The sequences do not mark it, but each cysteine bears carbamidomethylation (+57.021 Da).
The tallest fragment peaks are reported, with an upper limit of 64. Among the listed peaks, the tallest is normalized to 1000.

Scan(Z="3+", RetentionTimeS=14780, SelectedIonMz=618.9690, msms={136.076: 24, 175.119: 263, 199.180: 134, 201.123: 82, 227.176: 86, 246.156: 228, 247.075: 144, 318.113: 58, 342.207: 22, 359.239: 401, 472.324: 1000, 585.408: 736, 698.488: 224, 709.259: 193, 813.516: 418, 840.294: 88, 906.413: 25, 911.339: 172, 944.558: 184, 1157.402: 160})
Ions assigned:
175.119	y1 +R
246.156	y2 +A
359.239	y3 +L
472.324	y4 +I
585.408	y5 +L
698.488	y6 +L
813.516	y7 +D
944.558	y8 +M
709.259	b6
840.294	b7 +M
911.339	b8 +A
1157.402	b10 +MD
199.180	LL-CO internal
227.176	LL internal
247.075	DM internal
318.113	DMA internal
Possible identities: {"FGCQTDMAMDLLILAR": "99%"}
Modifications: only the fixed ones
Elemental formula: C79H131N21O24S3
Calculated monoisotopic mass: 1853.8838 Da
Mass error: +0.7 ppm
Intensity explained: 97%
Bonds covered: 10 of 15
Measured neutral mass: 1853.885 Da

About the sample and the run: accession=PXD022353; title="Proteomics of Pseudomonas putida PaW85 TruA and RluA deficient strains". Sample origin: Pseudomonas putida KT2440. The sample: strain: PaW85 (KT2440 isogenic); material: whole cells; genotype: rluA deletion; medium: M9 glucose + casamino acids; time: mid-log phase. Peptides were produced with trypsin as the protease. The instrument was LTQ Orbitrap XL.